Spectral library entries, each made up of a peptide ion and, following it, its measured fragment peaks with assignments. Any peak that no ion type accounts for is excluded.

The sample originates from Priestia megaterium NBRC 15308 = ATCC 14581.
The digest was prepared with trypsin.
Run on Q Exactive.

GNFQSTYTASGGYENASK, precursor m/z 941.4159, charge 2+
mz 1435.634 abund 20 y14
mz 1417.615 abund 10 y14-H2O
mz 1348.595 abund 8 y13
mz 1247.546 abund 29 y12
mz 1084.486 abund 81 y11
mz 983.439 abund 50 y10
mz 912.406 abund 100 y9
mz 895.378 abund 18 y9-NH3
mz 894.389 abund 13 y9-H2O
mz 825.373 abund 63 y8
mz 768.352 abund 35 y7
mz 711.326 abund 31 y6
mz 548.271 abund 16 y5
mz 530.258 abund 15 y5-H2O
mz 430.171 abund 19 b4-NH3
mz 429.182 abund 8 b4-H2O
mz 419.224 abund 77 y4
mz 407.158 abund 15 int. YEN
mz 402.197 abund 15 y4-NH3
mz 365.144 abund 6 int. SGGY
mz 319.140 abund 54 b3
mz 315.131 abund 12 int. ENA
mz 305.181 abund 28 y3
mz 302.114 abund 24 b3-NH3
mz 301.128 abund 12 b3-H2O
mz 276.133 abund 71 int. FQ
mz 262.117 abund 18 int. NF
mz 234.145 abund 47 y2
mz 234.123 abund 15 int. NF-CO
mz 216.098 abund 16 int. QS
mz 198.087 abund 12 int. QS-H2O
mz 172.071 abund 80 b2
mz 155.045 abund 16 b2-NH3
mz 147.112 abund 24 y1
mz 136.075 abund 81 imm(Y)
mz 130.086 abund 13 y1-NH3
Match confidence: 99%

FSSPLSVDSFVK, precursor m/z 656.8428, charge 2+
mz 894.489 abund 7 y8
mz 781.407 abund 27 y7
mz 595.305 abund 8 y5
mz 480.285 abund 6 y4
mz 304.130 abund 6 b3-H2O
mz 298.177 abund 7 int. SPL
mz 280.165 abund 28 int. SPL-H2O
mz 246.181 abund 5 y2
mz 235.107 abund 4 b2
mz 217.097 abund 36 b2-H2O
mz 207.113 abund 16 a2
mz 147.113 abund 20 y1
mz 130.086 abund 18 y1-NH3
mz 129.102 abund 24 y1-H2O
mz 120.081 abund 100 imm(F)
Match confidence: 99%

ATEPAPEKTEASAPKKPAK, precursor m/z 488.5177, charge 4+
mz 1552.861 abund 6 y15
mz 1481.827 abund 97 y14
mz 1463.822 abund 65 y14-H2O
mz 1366.763 abund 9 y13-H2O
mz 1255.736 abund 29 y12
mz 1127.645 abund 21 y11
mz 1109.631 abund 13 y11-H2O
mz 1026.592 abund 5 y10
mz 897.548 abund 23 y9
mz 879.547 abund 3 y9-H2O
mz 826.514 abund 15 y8
mz 739.482 abund 7 y7
mz 692.888 abund 4 y13++
mz 668.448 abund 81 y6
mz 656.323 abund 17 int. PEKTEA
mz 619.366 abund 8 y12-H2O++
mz 585.290 abund 8 int. PEKTE
mz 571.393 abund 7 y5
mz 522.339 abund 11 int. PKKPA
mz 443.297 abund 23 y4
mz 430.230 abund 4 int. KTEA
mz 425.287 abund 21 y4-H2O
mz 370.245 abund 4 y7++
mz 355.198 abund 30 int. PEK
mz 354.249 abund 34 int. PKK
mz 315.202 abund 100 y3
mz 302.136 abund 4 b3
mz 298.139 abund 9 int. EPA
mz 297.191 abund 35 y3-H2O
mz 284.124 abund 14 b3-H2O
mz 231.097 abund 18 int. TE
mz 230.149 abund 3 int. KT
mz 227.102 abund 45 int. EP
mz 226.155 abund 91 int. PK
mz 218.150 abund 7 y2
mz 213.087 abund 14 int. TE-H2O
mz 209.092 abund 14 int. EP-H2O
mz 203.103 abund 28 int. TE-CO
mz 199.108 abund 28 int. EP-CO
mz 173.092 abund 31 b2
mz 169.097 abund 57 int. PA
mz 159.076 abund 6 int. AS
mz 155.081 abund 68 b2-H2O
mz 147.113 abund 33 y1
mz 145.097 abund 42 a2
mz 141.102 abund 69 int. PA-CO
Match confidence: 99%